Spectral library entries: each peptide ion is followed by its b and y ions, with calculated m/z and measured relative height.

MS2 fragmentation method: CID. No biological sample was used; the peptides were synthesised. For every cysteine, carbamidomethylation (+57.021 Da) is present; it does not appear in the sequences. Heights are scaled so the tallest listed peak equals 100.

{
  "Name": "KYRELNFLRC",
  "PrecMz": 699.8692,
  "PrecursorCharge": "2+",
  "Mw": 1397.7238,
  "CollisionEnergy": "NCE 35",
  "mz": [292.166, 335.150, 402.722, 448.267, 476.256, 532.798, 554.290, 577.309, 595.302, 610.849, 635.822, 690.393, 709.345, 804.436, 822.429, 951.472, 1064.589, 1107.573, 1220.690],
  "intensity": [2, 5, 1, 16, 5, 16, 21, 11, 11, 100, 16, 52, 8, 13, 24, 39, 20, 2, 3],
  "ion": ["b2", "y2", "b6++", "b3", "b7++", "b8++", "y8++", "b4", "y4", "b9++", "y9++", "b5", "y5", "b6", "y6", "y7", "b8", "y8", "b9"]
}

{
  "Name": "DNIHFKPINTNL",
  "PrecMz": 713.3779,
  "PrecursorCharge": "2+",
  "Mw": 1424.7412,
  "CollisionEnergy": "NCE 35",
  "mz": [230.077, 246.145, 343.161, 347.193, 400.237, 426.722, 461.235, 480.220, 483.264, 540.285, 542.301, 574.320, 590.809, 598.843, 627.289, 647.831, 655.864, 671.372, 755.383, 799.467, 852.436, 946.536, 965.520, 1079.563, 1083.595, 1180.611, 1196.679],
  "intensity": [12, 6, 5, 7, 1, 8, 7, 58, 4, 11, 63, 8, 29, 47, 85, 39, 55, 70, 50, 72, 6, 100, 48, 31, 46, 16, 2],
  "ion": ["b2", "y2", "b3", "y3", "y7++", "b7++", "y4", "b4", "b8++", "b9++", "y9++", "y5", "b10++", "y10++", "b5", "b11++", "y11++", "y6", "b6", "y7", "b7", "y8", "b8", "b9", "y9", "b10", "y10"]
}

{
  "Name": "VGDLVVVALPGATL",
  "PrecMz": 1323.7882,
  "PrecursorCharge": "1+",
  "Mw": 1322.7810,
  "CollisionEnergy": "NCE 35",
  "mz": [458.261, 484.277, 571.345, 583.345, 642.382, 682.413, 741.451, 753.451, 840.519, 866.535, 963.587, 1020.609, 1091.646, 1167.698, 1192.694],
  "intensity": [5, 2, 6, 5, 3, 5, 3, 22, 2, 100, 2, 4, 32, 2, 26],
  "ion": ["y5", "b5", "y6", "b6", "y7", "b7", "y8", "b8", "y9", "b9", "b10", "b11", "b12", "y12", "b13"]
}

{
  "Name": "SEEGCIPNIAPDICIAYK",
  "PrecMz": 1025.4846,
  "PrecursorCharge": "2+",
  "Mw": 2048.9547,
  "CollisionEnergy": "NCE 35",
  "mz": [381.213, 563.177, 654.328, 676.261, 687.858, 744.400, 767.412, 852.926, 882.439, 887.356, 917.447, 979.492, 981.969, 1000.440, 1050.529, 1071.478, 1163.613, 1277.656, 1374.709, 1396.641, 1487.793, 1669.756, 1740.793],
  "intensity": [2, 2, 5, 12, 3, 2, 4, 1, 1, 2, 3, 46, 7, 22, 47, 14, 4, 2, 100, 3, 5, 2, 1],
  "ion": ["y3", "b5", "y5", "b6", "y12++", "y13++", "y6", "y15++", "y7", "b8", "y16++", "y8", "y17++", "b9", "y9", "b10", "y10", "y11", "y12", "b13", "y13", "b15", "b16"]
}

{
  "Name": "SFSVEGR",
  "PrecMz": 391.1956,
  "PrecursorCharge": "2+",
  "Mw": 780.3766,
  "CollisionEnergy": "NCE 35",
  "mz": [232.140, 235.108, 274.145, 322.140, 347.680, 361.183, 421.208, 460.251, 547.283, 550.251],
  "intensity": [4, 45, 2, 6, 1, 10, 2, 9, 100, 1],
  "ion": ["y2", "b2", "y5++", "b3", "y6++", "y3", "b4", "y4", "y5", "b5"]
}

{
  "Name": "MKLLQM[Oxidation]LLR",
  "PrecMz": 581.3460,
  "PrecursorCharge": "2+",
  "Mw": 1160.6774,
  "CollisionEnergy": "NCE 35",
  "mz": [175.119, 243.659, 260.143, 288.203, 338.694, 373.227, 401.287, 451.778, 486.311, 494.290, 515.826, 548.323, 614.369, 676.381, 761.405, 789.465, 874.489, 902.549, 987.573, 1030.644],
  "intensity": [6, 2, 23, 8, 2, 25, 8, 4, 23, 4, 34, 19, 4, 43, 4, 58, 8, 100, 17, 4],
  "ion": ["y1", "b4++", "b2", "y2", "y5++", "b3", "y3", "y7++", "b4", "b8++", "y8++", "y4", "b5", "y5", "b6", "y6", "b7", "y7", "b8", "y8"]
}

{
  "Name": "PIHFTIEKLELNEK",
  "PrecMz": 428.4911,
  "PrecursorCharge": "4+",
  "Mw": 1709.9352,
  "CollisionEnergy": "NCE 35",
  "mz": [147.113, 174.605, 195.603, 211.144, 248.139, 252.145, 276.155, 298.663, 316.666, 322.852, 334.854, 348.203, 355.205, 360.546, 372.548, 373.208, 390.198, 403.561, 406.231, 419.727, 437.256, 441.255, 455.254, 479.270, 483.774, 495.271, 500.940, 501.777, 503.282, 522.284, 538.635, 540.316, 558.319, 596.319, 604.837, 608.843, 632.325, 661.379, 682.377, 709.403, 718.401, 745.409, 750.906, 782.922, 838.446, 873.504, 1002.547],
  "intensity": [12, 4, 4, 7, 7, 3, 24, 51, 4, 3, 5, 58, 11, 16, 11, 19, 20, 13, 15, 67, 12, 6, 31, 10, 14, 46, 34, 44, 44, 35, 95, 66, 100, 18, 11, 45, 25, 7, 23, 20, 14, 16, 2, 1, 6, 6, 2],
  "ion": ["y1", "b3++", "y3++", "b2", "b4++", "y4++", "y2", "b5++", "y5++", "b8+++", "y8+++", "b3", "b6++", "b9+++", "y9+++", "y6++", "y3", "b10+++", "y10+++", "b7++", "y7++", "b11+++", "y11+++", "b12+++", "b8++", "b4", "y12+++", "y8++", "y4", "b13+++", "y13+++", "b9++", "y9++", "b5", "b10++", "y10++", "y5", "b11++", "y11++", "b6", "b12++", "y6", "y12++", "b13++", "b7", "y7", "y8"]
}

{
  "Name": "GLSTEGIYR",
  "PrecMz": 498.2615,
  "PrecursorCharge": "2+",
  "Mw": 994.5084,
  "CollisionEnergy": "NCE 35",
  "mz": [171.113, 175.119, 258.145, 338.182, 359.193, 413.209, 451.266, 469.751, 488.235, 508.288, 637.330, 658.341, 738.378, 821.404, 825.410],
  "intensity": [25, 7, 14, 50, 4, 57, 11, 29, 32, 93, 36, 18, 29, 7, 100],
  "ion": ["b2", "y1", "b3", "y2", "b4", "y7++", "y3", "y8++", "b5", "y4", "y5", "b7", "y6", "b8", "y7"]
}

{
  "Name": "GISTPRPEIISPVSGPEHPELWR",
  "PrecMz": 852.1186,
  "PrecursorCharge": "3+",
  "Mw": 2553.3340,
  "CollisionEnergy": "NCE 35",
  "mz": [350.692, 361.198, 419.725, 474.282, 476.267, 532.809, 560.780, 576.325, 603.325, 604.296, 612.346, 624.851, 653.831, 674.385, 700.378, 702.357, 709.399, 717.901, 746.412, 794.938, 802.415, 837.437, 838.442, 859.460, 927.989, 951.526, 966.479, 972.005, 976.515, 1041.037, 1063.532, 1064.610, 1097.579, 1098.582, 1120.553, 1149.105, 1151.642, 1190.618, 1192.621, 1207.585, 1306.654, 1347.763, 1403.707, 1434.795, 1490.739, 1491.817, 1717.912],
  "intensity": [2, 4, 11, 11, 2, 21, 25, 5, 4, 43, 3, 5, 2, 5, 100, 67, 2, 3, 26, 2, 5, 32, 18, 2, 53, 18, 4, 5, 3, 16, 42, 56, 9, 14, 36, 2, 59, 20, 12, 49, 6, 20, 14, 11, 5, 14, 6],
  "ion": ["y5++", "y2", "b8++", "y3", "b9++", "b10++", "y9++", "b11++", "y4", "y10++", "b6", "b12++", "y11++", "b13++", "y5", "y12++", "b7", "b14++", "b15++", "b16++", "y14++", "y6", "b8", "b17++", "b18++", "b9", "y7", "y17++", "b19++", "b20++", "y8", "b10", "b21++", "y19++", "y9", "y20++", "b11", "b22++", "y21++", "y10", "y11", "b13", "y12", "b14", "y13", "b15", "b17"]
}

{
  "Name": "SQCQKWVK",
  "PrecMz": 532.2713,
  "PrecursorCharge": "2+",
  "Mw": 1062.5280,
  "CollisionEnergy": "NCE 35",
  "mz": [216.098, 246.181, 344.711, 376.129, 409.684, 424.726, 432.261, 459.219, 504.187, 560.355, 632.282, 688.414, 818.361, 848.445, 917.430],
  "intensity": [27, 21, 3, 12, 10, 36, 46, 12, 73, 22, 13, 23, 32, 100, 88],
  "ion": ["b2", "y2", "y5++", "b3", "b6++", "y6++", "y3", "b7++", "b4", "y4", "b5", "y5", "b6", "y6", "b7"]
}